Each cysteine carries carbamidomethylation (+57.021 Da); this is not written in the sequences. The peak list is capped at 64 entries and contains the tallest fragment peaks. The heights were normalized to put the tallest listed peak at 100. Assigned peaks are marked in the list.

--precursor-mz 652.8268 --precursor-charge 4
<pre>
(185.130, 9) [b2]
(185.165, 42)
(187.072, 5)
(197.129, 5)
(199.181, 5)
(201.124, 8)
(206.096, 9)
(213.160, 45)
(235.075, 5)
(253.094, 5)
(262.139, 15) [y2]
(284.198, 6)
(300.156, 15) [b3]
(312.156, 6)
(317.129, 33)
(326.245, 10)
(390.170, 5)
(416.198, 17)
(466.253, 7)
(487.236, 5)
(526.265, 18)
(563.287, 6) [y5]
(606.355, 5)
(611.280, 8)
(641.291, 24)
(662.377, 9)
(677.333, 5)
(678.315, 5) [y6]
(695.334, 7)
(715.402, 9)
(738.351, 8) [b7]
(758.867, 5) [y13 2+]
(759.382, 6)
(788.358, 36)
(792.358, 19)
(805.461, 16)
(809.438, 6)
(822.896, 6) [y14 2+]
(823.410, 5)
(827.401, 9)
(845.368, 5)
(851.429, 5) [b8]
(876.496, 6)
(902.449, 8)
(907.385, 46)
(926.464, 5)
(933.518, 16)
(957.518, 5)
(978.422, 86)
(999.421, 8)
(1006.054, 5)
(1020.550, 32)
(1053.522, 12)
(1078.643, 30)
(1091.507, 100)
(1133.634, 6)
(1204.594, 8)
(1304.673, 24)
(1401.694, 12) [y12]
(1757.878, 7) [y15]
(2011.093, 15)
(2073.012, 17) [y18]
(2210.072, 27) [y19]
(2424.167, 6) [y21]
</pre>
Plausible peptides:
  AIDVHDSLLQDHARPVYDGMIDK	good
Formula: C113H178N32O37S | Precursor error: +1.1 ppm | Explained intensity: 15% | Bonds covered: 12 of 22 | From protein: Metal-dependent hydrolase (SRIMR7_07565, A0ABY3YX94) | Position in protein: 180-202 | Protein's organism: Streptomyces rimosus | Measured neutral mass: 2607.278 Da | Residues the ladder does not order: A1-I2, D6-S7, H12-Y17, G19-I21, D22-K23

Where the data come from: The sample was obtained from Streptomyces rimosus subsp. rimosus. The sample: material: cells. Proteins were cut into peptides with trypsin. Instrument used: Q Exactive HF. Peaks come from MaxQuant's processed lists, in which most multiply charged fragments are given as 1+.